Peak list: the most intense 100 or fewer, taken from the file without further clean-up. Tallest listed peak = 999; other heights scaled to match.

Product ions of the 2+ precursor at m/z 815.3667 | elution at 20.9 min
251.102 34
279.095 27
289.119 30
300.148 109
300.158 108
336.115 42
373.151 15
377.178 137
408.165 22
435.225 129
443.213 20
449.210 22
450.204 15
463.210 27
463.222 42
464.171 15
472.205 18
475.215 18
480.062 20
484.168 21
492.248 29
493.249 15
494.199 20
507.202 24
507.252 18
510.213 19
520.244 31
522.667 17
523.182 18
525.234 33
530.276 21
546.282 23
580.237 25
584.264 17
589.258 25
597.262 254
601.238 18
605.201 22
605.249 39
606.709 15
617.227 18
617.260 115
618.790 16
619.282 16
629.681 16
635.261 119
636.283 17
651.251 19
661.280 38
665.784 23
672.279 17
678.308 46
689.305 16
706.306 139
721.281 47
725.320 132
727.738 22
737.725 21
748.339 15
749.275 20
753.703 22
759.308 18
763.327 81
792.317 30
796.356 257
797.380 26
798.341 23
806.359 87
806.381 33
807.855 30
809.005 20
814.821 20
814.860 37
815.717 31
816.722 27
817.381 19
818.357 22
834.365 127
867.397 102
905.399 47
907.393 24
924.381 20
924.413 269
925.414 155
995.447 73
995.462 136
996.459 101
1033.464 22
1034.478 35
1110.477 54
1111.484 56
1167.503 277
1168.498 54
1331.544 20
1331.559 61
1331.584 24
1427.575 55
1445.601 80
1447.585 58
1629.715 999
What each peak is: 377.178: y3 | 597.262: y5 | 725.320: y6 | 796.356: y7 | 867.397: y8 | 924.413: y9 | 995.447: y10 | 1110.477: y11 | 1167.503: y12 | 584.264: y12++ | 665.784: y13++ | 1445.601: y14 | 300.158: b3 | 463.222: b4 | 520.244: b5 | 635.261: b6 | 706.306: b7 | 763.327: b8 | 834.365: b9 | 905.399: b10 | 1033.464: b11 | 580.237: y5-NH3 | 907.393: y9-NH3 | 1427.575: y14-H2O | 617.260: b6-H2O | 435.225: a4 | 492.248: a5 | 678.308: a7 | 806.359: precursor-H2O++ | 1629.715: precursor | 251.102: internal YS | 279.095: internal DY | 493.249: a5 isotope | 925.414: y9 isotope | 1111.484: y11 isotope | 1168.498: y12 isotope
Match: LADYGDAGAAQGYSDR, probability 0.90
PTMs: none; Chemical formula: C68H100N20O27; Precursor mass error: +7.5 ppm; Intensity explained: 70%; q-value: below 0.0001; Observed mass: 1628.719 Da

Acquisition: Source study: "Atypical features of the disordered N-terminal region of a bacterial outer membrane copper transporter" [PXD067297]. Biological source: Caulobacter vibrioides NA1000. Sample details: strain: NA1000; medium: PYE. Digest: trypsin. The instrument was timsTOF Pro.